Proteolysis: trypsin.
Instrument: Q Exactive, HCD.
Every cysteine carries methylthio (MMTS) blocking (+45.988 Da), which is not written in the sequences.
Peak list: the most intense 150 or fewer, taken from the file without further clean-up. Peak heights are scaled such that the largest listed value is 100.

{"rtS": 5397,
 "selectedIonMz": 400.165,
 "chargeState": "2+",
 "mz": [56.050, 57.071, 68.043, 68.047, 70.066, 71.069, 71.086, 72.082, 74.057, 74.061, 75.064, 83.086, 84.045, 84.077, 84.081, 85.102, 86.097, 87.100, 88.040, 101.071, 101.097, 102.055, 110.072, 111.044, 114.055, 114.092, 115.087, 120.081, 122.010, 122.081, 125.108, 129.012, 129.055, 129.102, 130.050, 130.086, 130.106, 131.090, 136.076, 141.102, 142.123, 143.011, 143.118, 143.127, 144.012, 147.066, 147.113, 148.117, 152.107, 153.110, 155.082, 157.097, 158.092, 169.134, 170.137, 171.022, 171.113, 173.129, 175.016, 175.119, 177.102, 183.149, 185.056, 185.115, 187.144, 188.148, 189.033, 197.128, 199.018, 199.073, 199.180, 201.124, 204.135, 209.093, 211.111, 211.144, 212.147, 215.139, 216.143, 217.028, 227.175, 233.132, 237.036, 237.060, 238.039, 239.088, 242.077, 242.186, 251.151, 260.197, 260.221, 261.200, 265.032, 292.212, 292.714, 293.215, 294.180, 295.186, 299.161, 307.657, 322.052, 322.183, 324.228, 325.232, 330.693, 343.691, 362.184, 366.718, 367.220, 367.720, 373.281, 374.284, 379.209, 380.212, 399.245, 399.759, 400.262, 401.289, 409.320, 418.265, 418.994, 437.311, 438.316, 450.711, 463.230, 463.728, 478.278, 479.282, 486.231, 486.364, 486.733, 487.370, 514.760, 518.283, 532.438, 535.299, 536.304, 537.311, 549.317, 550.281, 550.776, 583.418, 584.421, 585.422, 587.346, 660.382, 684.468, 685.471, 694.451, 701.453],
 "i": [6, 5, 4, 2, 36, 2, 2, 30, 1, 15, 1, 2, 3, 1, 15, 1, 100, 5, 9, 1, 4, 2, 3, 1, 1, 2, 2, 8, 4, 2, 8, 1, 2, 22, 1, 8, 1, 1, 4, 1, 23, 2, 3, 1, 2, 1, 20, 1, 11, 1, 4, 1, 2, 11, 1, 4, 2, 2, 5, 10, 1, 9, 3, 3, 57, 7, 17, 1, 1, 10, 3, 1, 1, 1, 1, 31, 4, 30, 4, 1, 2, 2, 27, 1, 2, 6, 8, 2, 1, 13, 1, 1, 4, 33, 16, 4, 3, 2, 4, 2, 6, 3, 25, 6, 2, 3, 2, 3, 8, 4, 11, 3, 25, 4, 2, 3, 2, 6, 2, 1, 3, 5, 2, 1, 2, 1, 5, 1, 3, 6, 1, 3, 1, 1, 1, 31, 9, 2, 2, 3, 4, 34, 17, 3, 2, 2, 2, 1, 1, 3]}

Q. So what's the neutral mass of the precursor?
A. 798.315 Da, i.e. (m/z − 1.00728) × 2.

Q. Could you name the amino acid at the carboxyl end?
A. Arginine (R).

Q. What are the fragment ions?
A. 175.12 -> y1 +R; 322.18 -> y2 +F; 379.21 -> y3 +G; 478.28 -> y4 +V; 535.30 -> y5 +G; 265.03 -> b2 +DC; 322.05 -> b3 +G; 158.09 -> y1-NH3; 362.18 -> y3-NH3; 88.04 -> a1; 237.04 -> a2; 72.08 -> Imm-V; 120.08 -> Imm-F; 238.04 -> a2 isotope; 380.21 -> y3 isotope; 479.28 -> y4 isotope; 536.30 -> y5 isotope; 537.31 -> y5 2nd isotope

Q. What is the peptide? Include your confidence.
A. DCGVGFR (prob. 98%)

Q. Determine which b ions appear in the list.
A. b2 and b3.

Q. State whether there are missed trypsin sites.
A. Missed cleavages: none.

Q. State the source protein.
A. Midkine (MDK, P21741), residues 51 to 57.

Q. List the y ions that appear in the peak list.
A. y1, y2, y3, y4 and y5.